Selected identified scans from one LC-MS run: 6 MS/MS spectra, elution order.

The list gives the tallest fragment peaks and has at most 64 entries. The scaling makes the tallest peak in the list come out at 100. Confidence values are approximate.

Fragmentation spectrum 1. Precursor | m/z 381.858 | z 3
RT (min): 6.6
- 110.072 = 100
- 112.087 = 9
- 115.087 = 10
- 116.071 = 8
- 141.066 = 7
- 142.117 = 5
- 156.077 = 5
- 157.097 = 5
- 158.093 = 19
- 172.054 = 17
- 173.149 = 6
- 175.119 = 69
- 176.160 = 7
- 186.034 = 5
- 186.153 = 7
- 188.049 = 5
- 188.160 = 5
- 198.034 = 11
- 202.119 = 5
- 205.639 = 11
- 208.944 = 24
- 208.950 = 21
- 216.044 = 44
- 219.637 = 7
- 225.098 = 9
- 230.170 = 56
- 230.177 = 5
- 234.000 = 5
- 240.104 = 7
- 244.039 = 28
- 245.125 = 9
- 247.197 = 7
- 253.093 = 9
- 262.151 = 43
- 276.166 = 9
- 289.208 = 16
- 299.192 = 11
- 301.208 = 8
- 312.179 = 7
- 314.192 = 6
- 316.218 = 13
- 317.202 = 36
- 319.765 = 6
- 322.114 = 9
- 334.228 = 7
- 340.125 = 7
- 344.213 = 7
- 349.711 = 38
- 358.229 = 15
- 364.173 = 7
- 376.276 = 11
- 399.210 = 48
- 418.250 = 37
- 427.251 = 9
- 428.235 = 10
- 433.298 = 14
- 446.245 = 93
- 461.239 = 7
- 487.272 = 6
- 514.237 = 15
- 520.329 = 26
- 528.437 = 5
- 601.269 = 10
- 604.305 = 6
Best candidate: [+229.1629]-SEPSDHSR
How sure: firm, 99%
Cleavages seen: 7 of 7
Interpreted peaks: 110.072 imm H, 446.245 b2, 175.119 y1, 230.170 tag ion, 399.210 y3, 262.151 y2, 418.250 a2, 317.202 b1, 158.093 y1-NH3, 289.208 a1, 514.237 y4, 601.269 y5, 428.235 b2-H2O, 112.087 imm R-NH3, 253.093 int(DH), 245.125 y2-NH3, 225.098 int(HS), 322.114 int(SDH-H2O), 340.125 int(SDH)

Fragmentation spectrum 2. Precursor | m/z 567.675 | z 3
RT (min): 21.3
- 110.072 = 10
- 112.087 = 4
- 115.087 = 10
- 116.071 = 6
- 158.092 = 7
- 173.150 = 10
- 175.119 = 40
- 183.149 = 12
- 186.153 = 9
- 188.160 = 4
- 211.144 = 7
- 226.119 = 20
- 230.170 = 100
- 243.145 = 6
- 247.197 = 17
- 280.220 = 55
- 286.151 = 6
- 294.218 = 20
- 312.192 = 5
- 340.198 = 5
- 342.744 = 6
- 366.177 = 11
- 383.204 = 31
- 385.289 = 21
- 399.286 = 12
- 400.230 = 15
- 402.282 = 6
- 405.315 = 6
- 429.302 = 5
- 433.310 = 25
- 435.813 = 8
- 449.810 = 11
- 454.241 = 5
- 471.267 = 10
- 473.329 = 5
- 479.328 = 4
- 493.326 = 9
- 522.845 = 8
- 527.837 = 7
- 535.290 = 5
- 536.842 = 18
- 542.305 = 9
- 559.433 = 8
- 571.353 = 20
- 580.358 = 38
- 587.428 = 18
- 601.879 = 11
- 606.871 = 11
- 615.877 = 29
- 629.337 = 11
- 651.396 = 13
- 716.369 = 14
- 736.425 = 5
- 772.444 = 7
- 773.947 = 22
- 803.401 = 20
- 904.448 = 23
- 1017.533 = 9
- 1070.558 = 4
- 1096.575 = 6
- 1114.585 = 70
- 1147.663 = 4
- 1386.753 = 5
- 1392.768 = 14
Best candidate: [+229.1629]-K[+229.1629]PLTSSSAAPQR
How sure: good, 90%
Cleavages seen: 10 of 11
Interpreted peaks: 230.170 tag ion, 1114.585 y11, 175.119 y1, 580.358 b7^2+, 383.204 y3-NH3, 615.877 b8^2+, 904.448 y9, 571.353 b7-H2O^2+, 294.218 b1^2+, 803.401 y8, 226.119 int(PQ), 587.428 b1, 536.842 b6^2+, 400.230 y3, 716.369 y7, 651.396 b9^2+, 399.286 b3^2+, 183.149 int(PL-CO), 606.871 b8-H2O^2+, 629.337 y6, 449.810 b4^2+, 471.267 y4, 493.326 b5^2+, 1017.533 y10, 542.305 y5, 559.433 a1, 211.144 int(PL), 158.092 y1-NH3, 527.837 b6-H2O^2+, 286.151 y2-NH3, 342.744 b2^2+, 1096.575 y11-H2O, 454.241 y4-NH3, 312.192 int(PLT), 112.087 imm R-NH3

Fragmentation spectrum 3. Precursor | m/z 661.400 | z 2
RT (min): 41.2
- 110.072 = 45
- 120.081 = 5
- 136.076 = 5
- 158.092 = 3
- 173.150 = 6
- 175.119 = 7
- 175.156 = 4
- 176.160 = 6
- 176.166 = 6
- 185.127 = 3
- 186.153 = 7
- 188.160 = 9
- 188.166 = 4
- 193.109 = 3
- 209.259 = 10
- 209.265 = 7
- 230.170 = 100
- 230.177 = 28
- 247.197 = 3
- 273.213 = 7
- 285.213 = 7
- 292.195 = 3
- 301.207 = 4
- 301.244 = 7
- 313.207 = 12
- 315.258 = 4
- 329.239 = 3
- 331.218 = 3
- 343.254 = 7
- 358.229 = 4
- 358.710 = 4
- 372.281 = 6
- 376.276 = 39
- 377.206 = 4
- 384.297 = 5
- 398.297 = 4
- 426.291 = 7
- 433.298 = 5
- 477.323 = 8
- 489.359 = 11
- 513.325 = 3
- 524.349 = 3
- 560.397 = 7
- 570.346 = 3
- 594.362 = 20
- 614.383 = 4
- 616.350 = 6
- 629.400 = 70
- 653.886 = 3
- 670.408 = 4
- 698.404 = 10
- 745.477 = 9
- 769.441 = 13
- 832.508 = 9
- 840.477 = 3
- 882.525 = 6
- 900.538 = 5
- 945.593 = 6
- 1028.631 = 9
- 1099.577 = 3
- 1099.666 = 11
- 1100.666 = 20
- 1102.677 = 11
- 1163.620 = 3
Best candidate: [+229.1629]-M[+15.9949]LSGQALK[+229.1629]
How sure: good, 90%
Cleavages seen: 6 of 7
Interpreted peaks: 230.170 tag ion, 629.400 precursor-CH4SO^2+, 376.276 y1, 769.441 b6-CH4SO, 489.359 y2, 698.404 b5-CH4SO, 832.508 y6, 745.477 y5, 426.291 b2-CH4SO, 560.397 y3, 882.525 b7-CH4SO, 945.593 y7, 377.206 b1, 513.325 b3-CH4SO, 570.346 b4-CH4SO

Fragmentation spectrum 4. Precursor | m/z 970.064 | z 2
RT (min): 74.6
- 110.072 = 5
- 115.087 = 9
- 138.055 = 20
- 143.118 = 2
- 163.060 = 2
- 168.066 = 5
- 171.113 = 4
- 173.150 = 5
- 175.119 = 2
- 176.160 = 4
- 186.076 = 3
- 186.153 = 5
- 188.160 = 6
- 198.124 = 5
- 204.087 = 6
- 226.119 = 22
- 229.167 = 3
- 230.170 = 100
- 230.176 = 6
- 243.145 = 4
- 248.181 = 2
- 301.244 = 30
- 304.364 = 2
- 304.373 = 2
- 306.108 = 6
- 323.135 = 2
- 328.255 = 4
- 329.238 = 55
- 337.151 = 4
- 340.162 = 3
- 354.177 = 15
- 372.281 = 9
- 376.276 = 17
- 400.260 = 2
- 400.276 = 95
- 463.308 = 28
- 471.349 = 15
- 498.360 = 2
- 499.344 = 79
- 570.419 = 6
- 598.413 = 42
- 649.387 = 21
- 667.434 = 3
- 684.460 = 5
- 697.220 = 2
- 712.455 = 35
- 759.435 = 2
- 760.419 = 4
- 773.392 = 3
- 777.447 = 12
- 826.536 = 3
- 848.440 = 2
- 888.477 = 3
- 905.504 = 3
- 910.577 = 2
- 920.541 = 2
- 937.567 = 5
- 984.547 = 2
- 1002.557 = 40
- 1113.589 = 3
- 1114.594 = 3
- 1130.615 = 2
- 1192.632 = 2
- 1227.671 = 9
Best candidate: [+229.1629]-VAVVNPQPQQWSK[+229.1629]
How sure: firm, 99%
Cleavages seen: 12 of 12
Interpreted peaks: 230.170 tag ion, 400.276 b2, 499.344 b3, 329.238 b1, 598.413 b4, 1002.557 y6, 712.455 b5, 301.244 a1, 463.308 y2, 226.119 int(PQ), 649.387 y3, 376.276 y1, 471.349 a3, 354.177 int(QPQ), 777.447 y4, 1227.671 y8, 372.281 a2, 570.419 a4, 198.124 int(PQ-CO), 937.567 b7, 684.460 a5, 760.419 y4-NH3, 171.113 int(AV), 905.504 y5, 340.162 int(NPQ), 1114.594 y7-NH3 isotope, 888.477 y5-NH3, 1113.589 y7-NH3, 143.118 int(AV-CO), 1130.615 y7, 759.435 y4-H2O, 920.541 b7-NH3, 984.547 y6-H2O

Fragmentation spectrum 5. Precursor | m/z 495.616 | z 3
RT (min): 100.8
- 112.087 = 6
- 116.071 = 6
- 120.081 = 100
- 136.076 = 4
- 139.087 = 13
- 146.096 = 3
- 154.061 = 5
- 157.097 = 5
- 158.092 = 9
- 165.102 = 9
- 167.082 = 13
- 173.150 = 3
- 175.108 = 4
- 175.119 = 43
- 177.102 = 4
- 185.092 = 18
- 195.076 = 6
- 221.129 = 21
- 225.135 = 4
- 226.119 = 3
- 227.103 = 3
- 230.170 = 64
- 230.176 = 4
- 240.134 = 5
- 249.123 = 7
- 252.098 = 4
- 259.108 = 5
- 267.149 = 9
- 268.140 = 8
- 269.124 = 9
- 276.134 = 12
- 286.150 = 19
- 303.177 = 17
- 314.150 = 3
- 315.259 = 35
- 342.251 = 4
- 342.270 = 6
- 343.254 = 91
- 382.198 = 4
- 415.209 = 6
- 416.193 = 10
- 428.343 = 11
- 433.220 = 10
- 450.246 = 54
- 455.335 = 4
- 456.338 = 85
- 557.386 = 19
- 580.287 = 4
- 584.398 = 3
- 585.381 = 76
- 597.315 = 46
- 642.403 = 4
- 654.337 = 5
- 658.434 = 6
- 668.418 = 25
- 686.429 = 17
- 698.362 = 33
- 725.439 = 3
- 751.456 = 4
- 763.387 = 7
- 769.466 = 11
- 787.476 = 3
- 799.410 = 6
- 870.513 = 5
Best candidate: [+229.1629]-ILETTTFFQR
How sure: firm, 99%
Cleavages seen: 9 of 9
Interpreted peaks: 120.081 imm F, 343.254 b1, 456.338 b2, 585.381 b3, 230.170 tag ion, 450.246 y3, 597.315 y4, 175.119 y1, 315.259 a1, 698.362 y5, 668.418 b4-H2O, 221.129 int(TF-CO), 557.386 a3, 286.150 y2-NH3, 303.177 y2, 686.429 b4, 276.134 int(FQ), 428.343 a2, 769.466 b5-H2O, 433.220 y3-NH3, 158.092 y1-NH3, 249.123 int(TF), 799.410 y6, 658.434 a4, 112.087 imm R-NH3, 870.513 b6-H2O, 580.287 y4-NH3, 787.476 b5

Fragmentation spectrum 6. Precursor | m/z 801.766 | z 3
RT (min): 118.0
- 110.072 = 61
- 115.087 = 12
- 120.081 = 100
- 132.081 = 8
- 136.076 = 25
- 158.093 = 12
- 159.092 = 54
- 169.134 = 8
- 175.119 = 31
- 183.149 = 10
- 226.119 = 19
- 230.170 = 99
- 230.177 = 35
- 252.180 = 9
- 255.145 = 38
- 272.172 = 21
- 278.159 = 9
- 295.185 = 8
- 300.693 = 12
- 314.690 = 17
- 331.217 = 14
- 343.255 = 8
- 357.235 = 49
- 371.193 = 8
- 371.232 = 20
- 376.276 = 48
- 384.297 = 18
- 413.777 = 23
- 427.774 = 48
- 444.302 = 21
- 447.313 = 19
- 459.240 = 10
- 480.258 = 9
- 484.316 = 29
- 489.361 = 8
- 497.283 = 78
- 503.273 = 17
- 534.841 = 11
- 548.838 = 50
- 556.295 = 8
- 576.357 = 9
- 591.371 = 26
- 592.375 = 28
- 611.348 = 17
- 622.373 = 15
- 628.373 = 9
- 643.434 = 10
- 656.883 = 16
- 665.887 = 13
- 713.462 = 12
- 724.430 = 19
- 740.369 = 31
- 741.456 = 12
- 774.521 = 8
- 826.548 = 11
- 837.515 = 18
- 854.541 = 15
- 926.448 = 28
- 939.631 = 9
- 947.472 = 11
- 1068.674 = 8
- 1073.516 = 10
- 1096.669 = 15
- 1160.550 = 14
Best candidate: [+229.1629]-RNQLLLEFSFWNEPQPR
How sure: firm, 99%
Cleavages seen: 12 of 16
Interpreted peaks: 120.081 imm F, 230.170 tag ion, 497.283 y4, 159.092 imm W, 548.838 b7^2+, 427.774 b5^2+, 255.145 y2-NH3, 175.119 y1, 740.369 y6, 484.316 b6^2+, 926.448 y7, 272.172 y2, 371.232 b4^2+, 226.119 int(PQ), 724.430 b4-NH3, 837.515 b5-NH3, 314.690 b3^2+, 611.348 b3-NH3, 656.883 b9-H2O^2+, 854.541 b5, 1096.669 b7, 622.373 b8^2+, 1160.550 y9, 665.887 b9^2+, 713.462 a4, 158.093 y1-NH3, 741.456 b4, 826.548 a5, 1073.516 y8, 480.258 y4-NH3, 628.373 b3, 1068.674 a7

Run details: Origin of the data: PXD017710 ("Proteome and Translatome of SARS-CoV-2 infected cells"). The sample is from Homo sapiens. Experimental condition: run type: fraction series; material: cells; fraction: 7. Protein cleavage by trypsin. Run on Q Exactive HF, fragmented with HCD.